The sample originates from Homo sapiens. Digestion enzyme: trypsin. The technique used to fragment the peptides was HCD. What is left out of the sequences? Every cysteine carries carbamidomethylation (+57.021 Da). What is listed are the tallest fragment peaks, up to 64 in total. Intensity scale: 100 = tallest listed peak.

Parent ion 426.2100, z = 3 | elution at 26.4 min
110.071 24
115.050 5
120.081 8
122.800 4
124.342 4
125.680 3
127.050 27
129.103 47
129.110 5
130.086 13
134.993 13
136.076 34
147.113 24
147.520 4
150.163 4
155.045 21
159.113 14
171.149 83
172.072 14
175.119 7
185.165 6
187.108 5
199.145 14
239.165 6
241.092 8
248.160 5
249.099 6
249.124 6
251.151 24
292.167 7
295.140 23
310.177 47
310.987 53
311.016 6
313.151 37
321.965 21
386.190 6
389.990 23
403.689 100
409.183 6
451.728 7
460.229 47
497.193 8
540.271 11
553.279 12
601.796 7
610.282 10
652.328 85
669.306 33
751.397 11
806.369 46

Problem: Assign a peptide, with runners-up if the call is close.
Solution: GNSVIHETEYK
Match confidence: high

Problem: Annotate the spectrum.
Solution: 147.113 y1, 310.177 y2, 540.271 y4, 669.306 y5, 806.369 y6, 403.689 y6²⁺, 460.229 y7²⁺, 553.279 y9²⁺, 172.072 b2, 129.103 y1-H2O, 130.086 y1-NH3, 292.167 y2-H2O, 155.045 b2-NH3, 241.092 b3-H2O, 159.113 int(SV-CO), 187.108 int(SV), 251.151 int(IH), 110.071 immonium H, 136.076 immonium Y

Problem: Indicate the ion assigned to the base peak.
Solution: m/z 403.689 represents y6²⁺, namely the last 6 residues (HETEYK), charge 2+.